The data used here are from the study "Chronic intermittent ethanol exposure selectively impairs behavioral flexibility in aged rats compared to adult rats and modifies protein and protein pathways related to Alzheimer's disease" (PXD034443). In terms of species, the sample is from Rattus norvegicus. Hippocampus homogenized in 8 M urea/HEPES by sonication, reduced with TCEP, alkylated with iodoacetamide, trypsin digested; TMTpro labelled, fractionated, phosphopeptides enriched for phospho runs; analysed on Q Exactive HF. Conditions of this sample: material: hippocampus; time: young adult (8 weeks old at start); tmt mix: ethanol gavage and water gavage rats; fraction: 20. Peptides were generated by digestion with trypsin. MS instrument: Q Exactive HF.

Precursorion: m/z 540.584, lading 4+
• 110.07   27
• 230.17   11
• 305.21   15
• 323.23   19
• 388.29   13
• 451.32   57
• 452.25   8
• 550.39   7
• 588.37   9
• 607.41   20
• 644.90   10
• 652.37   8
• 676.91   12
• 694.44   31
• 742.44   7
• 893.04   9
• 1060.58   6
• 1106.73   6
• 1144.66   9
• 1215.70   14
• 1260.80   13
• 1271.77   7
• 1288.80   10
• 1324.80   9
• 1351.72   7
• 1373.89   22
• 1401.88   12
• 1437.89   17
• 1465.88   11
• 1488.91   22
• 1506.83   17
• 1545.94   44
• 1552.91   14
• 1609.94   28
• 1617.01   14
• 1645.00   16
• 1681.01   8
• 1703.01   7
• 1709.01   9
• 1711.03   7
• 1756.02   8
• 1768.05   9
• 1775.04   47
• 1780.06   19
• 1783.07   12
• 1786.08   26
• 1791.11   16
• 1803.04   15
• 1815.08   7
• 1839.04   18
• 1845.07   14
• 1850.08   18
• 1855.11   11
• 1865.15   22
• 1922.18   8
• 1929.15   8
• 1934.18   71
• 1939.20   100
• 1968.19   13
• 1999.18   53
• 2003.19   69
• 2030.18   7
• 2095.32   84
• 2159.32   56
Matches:
- (tmtpro)-K(tmtpro)RPM(ox)SQISGVK(tmtpro) (high, 90%)
PTMs: a TMTpro tag on the N-terminus, a TMTpro tag on K1, oxidation on M4 and a TMTpro tag on K11
Elemental formula: C76[13C]21H170N20[15N]6O25S
Monoisotopic mass: 2158.3078 Da
Cleavages seen: 5 of 10
Residues the ladder does not order: K1-Q6
Explained peaks:
intact tag: 305.21
y1: 451.32
y2: 550.39
y3: 607.41
b6++: 676.91
y4: 694.44
b6-CH4SO: 1288.80
b7-CH4SO: 1401.88
a7: 1437.89
b7: 1465.88
b8-CH4SO: 1488.91
b9-CH4SO: 1545.94
b8: 1552.91
b9: 1609.94
b10-CH4SO: 1645.00
a10: 1681.01
b10: 1709.01
parent: 2159.32